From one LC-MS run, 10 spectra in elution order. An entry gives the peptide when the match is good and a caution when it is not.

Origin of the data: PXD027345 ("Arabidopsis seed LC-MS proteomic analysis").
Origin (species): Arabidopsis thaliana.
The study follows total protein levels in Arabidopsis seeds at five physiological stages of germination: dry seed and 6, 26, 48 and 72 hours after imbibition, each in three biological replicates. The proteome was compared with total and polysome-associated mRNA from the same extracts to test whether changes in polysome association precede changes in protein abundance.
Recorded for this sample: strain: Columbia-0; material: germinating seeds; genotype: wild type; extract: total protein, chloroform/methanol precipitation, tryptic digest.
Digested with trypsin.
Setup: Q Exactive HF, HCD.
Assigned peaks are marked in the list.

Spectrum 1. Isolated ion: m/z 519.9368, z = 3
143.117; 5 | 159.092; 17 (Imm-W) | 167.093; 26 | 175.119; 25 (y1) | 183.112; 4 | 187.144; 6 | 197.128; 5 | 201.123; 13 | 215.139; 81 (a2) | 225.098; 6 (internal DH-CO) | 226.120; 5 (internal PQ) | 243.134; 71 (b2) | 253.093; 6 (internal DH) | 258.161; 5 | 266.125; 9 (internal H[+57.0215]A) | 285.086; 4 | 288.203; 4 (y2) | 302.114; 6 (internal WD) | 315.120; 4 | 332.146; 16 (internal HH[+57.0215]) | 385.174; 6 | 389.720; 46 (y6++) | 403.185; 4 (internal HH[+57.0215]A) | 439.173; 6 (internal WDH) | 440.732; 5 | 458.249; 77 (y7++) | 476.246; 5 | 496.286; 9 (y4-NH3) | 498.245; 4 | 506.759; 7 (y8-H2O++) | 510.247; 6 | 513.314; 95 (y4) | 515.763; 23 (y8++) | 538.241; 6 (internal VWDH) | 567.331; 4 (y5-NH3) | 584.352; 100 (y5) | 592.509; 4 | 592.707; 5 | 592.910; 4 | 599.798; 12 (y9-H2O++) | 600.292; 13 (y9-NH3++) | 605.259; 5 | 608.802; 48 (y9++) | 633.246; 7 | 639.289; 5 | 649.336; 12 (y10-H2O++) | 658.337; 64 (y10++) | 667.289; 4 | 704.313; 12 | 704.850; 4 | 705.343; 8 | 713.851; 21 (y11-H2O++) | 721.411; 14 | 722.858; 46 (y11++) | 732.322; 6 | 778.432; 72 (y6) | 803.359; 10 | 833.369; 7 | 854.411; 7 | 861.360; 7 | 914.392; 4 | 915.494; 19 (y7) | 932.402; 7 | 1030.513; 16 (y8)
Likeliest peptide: IEVWDHH[+57.0215]APQLR (prob. 75%)

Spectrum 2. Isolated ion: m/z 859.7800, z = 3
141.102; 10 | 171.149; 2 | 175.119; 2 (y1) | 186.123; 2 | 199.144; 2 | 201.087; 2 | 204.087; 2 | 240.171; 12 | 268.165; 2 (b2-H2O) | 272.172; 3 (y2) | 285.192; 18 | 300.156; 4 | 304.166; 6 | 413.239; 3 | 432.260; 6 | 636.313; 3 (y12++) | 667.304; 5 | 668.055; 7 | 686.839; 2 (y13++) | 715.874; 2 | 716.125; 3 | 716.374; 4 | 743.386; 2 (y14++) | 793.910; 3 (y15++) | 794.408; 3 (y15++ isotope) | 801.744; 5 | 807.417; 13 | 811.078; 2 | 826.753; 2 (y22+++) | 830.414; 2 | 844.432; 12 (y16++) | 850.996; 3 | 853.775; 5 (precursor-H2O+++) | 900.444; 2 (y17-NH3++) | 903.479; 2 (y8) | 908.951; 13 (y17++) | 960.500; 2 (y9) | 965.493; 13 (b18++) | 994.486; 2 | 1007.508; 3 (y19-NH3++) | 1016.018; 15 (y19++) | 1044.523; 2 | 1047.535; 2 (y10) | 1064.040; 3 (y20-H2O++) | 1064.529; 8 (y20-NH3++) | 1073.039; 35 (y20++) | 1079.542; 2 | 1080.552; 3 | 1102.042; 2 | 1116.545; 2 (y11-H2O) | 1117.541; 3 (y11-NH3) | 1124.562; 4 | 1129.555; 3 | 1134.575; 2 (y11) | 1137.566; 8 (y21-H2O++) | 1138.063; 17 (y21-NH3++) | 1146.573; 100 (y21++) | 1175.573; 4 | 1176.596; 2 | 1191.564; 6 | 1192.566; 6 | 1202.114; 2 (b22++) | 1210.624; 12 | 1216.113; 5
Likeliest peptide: VK[+58.0055]FNTLETTLTHSSGPASYGRPR (prob. 65%)

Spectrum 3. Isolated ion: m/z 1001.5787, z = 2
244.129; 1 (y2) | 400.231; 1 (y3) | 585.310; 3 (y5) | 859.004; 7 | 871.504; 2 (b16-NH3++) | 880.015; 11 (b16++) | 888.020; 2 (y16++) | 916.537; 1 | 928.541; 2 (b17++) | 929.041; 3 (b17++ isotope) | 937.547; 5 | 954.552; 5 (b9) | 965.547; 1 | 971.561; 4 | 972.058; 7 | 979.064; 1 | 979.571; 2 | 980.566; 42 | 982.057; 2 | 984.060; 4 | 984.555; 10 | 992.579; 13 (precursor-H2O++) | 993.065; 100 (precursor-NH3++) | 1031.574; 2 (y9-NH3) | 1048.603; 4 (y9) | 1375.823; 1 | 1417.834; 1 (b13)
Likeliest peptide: VQGPFGVIRPPLRGQRPQ (prob. 90%)
Residues whose order the peaks leave open: V1-Q2, G3-R9, P10-R13, G14-Q15

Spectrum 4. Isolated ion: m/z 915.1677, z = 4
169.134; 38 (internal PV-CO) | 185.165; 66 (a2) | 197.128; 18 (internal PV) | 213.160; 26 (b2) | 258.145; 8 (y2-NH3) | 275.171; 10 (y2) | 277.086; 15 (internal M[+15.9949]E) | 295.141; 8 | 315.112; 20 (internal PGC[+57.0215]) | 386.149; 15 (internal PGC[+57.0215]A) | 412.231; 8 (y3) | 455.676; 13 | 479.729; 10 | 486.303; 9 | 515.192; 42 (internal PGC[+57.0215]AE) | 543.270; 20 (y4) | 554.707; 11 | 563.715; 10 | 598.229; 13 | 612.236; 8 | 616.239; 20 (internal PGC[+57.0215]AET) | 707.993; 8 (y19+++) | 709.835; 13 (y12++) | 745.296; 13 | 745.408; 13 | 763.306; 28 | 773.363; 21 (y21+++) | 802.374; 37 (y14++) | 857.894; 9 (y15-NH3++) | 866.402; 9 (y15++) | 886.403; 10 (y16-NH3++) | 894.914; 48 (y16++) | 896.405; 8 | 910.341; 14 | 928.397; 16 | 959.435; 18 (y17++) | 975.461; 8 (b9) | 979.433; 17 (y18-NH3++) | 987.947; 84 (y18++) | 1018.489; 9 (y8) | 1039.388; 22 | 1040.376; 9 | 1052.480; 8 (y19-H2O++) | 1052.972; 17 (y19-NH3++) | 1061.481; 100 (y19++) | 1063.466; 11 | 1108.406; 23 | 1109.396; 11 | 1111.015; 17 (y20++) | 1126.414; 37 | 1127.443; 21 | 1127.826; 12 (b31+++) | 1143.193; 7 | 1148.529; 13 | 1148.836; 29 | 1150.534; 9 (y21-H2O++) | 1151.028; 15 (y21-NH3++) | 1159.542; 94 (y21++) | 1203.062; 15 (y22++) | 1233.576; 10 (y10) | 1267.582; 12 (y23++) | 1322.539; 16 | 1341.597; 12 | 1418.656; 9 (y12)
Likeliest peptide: VIPGC[+57.0215]AETFM[+15.9949]ESPVFGEGQGQGQSQGFRDMHQK as its M+2 isotope (prob. 90%) or VIP[+15.9949]GC[+57.0215]AETFMESPVFGEGQGQGQSQGFRDMHQK as its M+2 isotope (prob. 5%)
Residues whose order the peaks leave open: V1-I2, P3-F9, G20-Q21, G22-Q23, S24-Q25, G26-D29, Q32-K33

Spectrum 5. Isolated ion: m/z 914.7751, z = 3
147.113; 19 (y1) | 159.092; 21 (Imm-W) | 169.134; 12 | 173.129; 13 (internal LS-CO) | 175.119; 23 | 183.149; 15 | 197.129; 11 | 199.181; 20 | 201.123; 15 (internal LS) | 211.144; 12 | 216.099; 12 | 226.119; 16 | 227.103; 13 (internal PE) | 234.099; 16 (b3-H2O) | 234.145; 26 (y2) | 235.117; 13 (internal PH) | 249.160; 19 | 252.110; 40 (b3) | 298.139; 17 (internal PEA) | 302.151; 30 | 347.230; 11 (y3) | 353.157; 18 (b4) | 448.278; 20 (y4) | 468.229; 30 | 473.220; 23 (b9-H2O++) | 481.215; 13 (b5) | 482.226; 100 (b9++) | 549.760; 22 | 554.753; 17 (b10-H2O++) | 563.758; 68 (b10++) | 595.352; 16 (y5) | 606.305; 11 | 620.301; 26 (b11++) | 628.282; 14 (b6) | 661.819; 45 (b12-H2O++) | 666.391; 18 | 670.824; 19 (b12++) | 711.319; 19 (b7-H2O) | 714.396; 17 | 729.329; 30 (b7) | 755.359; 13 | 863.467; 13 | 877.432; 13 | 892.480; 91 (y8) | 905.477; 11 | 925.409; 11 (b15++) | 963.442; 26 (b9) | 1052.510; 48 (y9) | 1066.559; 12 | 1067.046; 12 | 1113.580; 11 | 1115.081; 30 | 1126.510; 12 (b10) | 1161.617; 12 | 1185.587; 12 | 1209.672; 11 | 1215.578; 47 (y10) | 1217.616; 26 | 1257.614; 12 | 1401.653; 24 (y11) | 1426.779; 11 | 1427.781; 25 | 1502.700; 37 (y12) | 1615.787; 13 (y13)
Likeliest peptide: GGHTQFTPHYITWYC[+57.0215]PEAFTLSK as its M+1 isotope (prob. 99%)
Residues whose order the peaks leave open: G1-H3, P8-H9, P16-A18

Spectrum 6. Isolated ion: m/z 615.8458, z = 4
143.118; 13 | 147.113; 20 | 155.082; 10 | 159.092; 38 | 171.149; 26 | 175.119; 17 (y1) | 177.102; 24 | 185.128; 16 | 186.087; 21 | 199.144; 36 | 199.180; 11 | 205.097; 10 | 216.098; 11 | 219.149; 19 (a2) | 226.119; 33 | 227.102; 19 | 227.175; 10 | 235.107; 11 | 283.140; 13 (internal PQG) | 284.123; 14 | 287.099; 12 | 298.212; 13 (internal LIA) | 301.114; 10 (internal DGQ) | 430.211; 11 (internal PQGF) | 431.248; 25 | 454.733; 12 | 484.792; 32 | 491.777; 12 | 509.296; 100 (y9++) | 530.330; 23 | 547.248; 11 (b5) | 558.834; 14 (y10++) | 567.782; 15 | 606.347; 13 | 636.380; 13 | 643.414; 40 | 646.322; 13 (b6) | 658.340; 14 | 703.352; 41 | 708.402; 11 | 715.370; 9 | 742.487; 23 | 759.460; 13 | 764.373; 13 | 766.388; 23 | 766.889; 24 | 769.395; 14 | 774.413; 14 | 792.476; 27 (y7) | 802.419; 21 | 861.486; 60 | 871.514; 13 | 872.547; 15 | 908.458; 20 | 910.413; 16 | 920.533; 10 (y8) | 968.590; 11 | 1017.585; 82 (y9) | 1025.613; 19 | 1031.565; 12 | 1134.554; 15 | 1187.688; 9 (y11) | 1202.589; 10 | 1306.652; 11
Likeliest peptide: VFDGQVSQGQLIAVPQGFSVVKR as its M+1 isotope (prob. 90%)
Residues whose order the peaks leave open: V1-Q5, S7-I12, G17-K22

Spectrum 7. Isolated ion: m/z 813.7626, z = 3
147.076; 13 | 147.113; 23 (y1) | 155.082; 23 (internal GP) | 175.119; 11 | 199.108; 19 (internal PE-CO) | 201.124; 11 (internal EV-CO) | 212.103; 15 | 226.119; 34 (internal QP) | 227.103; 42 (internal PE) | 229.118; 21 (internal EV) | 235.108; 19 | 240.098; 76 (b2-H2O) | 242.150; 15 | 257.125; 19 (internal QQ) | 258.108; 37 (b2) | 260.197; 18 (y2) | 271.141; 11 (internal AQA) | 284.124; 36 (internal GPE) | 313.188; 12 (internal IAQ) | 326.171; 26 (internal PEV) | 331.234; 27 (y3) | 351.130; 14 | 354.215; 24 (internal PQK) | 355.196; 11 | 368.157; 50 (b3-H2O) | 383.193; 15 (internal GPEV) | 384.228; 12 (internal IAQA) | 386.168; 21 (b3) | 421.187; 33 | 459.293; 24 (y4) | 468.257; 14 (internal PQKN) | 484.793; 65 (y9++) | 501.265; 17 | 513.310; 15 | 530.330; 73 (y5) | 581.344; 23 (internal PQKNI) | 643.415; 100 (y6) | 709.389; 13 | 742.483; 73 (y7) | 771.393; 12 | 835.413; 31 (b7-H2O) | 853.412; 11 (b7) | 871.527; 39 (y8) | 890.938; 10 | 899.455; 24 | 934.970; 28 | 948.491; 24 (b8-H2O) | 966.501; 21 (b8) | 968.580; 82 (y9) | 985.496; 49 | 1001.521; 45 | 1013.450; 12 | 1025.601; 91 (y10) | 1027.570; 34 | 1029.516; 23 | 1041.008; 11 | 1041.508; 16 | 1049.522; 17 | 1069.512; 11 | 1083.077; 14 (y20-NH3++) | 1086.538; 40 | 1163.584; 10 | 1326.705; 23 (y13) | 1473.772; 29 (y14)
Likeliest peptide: EQQPQKNIFN[-17.0265]GFGPEVIAQALK (prob. 70%)

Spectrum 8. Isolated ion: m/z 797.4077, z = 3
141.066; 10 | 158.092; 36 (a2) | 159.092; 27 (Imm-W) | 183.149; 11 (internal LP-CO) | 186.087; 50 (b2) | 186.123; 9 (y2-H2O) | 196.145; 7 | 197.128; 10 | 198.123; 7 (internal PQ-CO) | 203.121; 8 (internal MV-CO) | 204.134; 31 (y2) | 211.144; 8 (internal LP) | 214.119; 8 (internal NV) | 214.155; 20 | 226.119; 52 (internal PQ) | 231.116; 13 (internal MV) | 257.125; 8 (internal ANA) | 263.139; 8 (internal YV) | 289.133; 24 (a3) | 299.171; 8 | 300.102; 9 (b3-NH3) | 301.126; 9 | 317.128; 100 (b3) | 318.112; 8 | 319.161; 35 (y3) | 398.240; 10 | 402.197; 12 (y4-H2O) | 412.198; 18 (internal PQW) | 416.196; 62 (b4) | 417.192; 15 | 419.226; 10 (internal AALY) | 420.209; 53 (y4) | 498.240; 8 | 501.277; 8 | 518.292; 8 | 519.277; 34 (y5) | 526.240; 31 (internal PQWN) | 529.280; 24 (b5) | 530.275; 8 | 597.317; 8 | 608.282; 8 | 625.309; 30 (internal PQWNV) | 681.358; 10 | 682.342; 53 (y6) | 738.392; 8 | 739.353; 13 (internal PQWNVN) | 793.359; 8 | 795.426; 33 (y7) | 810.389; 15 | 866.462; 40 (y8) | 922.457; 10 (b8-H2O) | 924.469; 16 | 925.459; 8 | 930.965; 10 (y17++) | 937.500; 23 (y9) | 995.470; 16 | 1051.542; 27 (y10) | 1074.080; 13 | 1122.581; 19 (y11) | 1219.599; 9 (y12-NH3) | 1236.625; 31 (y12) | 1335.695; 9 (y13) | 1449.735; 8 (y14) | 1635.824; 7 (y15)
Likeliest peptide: NAMVLPQWNVNANAALYVTN[+0.9840]GK as its M+1 isotope (prob. 90%)
Residues whose order the peaks leave open: N1-A2, P6-Q7, G21-K22

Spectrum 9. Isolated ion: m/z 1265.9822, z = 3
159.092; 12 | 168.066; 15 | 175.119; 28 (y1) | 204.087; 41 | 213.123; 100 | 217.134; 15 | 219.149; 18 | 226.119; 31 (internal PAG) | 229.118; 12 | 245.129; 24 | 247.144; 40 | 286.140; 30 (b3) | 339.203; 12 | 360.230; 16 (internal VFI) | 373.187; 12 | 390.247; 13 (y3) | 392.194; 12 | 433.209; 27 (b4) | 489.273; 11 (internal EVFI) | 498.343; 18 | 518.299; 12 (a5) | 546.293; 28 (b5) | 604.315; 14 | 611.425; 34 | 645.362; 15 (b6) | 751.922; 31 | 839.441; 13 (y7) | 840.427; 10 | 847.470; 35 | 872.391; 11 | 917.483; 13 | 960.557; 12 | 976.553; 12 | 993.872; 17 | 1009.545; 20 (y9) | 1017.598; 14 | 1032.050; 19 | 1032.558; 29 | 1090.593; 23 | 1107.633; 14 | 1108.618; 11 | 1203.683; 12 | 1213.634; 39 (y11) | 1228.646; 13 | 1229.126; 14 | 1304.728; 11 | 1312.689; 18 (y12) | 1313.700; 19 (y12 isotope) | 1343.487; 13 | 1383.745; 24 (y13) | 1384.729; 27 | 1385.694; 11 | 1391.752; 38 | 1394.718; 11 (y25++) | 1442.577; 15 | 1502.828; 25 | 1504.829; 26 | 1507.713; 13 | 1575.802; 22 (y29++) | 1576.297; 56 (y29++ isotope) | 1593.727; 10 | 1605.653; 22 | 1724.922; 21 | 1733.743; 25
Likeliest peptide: GEVFIVPAGHPFTILSQDQDFIAVGFGIYATNSKR as its M+1 isotope (prob. 65%) or GEVFIVPAGHPFTILSQDQ[+0.9840]DFIAVGFGIYATNSKR (prob. 10%) or GEVFIVPAGHPFTILSQ[+0.9840]DQDFIAVGFGIYATNSKR (prob. 10%)

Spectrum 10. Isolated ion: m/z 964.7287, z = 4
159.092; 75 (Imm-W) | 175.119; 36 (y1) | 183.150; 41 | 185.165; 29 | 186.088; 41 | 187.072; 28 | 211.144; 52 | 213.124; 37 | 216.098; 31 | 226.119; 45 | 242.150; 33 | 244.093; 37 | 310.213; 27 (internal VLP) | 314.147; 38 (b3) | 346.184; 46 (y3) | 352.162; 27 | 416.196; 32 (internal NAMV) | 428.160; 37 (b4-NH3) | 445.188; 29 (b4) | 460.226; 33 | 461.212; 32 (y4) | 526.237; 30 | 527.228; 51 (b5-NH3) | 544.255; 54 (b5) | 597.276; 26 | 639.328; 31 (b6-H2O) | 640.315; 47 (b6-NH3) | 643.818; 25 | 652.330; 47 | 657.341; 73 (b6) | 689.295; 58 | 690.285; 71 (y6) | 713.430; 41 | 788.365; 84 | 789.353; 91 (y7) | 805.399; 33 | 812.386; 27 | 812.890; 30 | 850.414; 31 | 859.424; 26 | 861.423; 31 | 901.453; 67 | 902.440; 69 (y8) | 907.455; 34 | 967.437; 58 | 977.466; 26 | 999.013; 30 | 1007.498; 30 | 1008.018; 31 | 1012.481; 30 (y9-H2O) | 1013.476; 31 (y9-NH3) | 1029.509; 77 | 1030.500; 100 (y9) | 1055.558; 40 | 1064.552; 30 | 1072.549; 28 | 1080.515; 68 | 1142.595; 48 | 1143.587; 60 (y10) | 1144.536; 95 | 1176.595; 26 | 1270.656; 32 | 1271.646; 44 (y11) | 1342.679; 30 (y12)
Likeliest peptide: QNAMVLPQWNANANAILYVTDGEAQIQIVNDN[+0.9840]GNR (prob. 65%)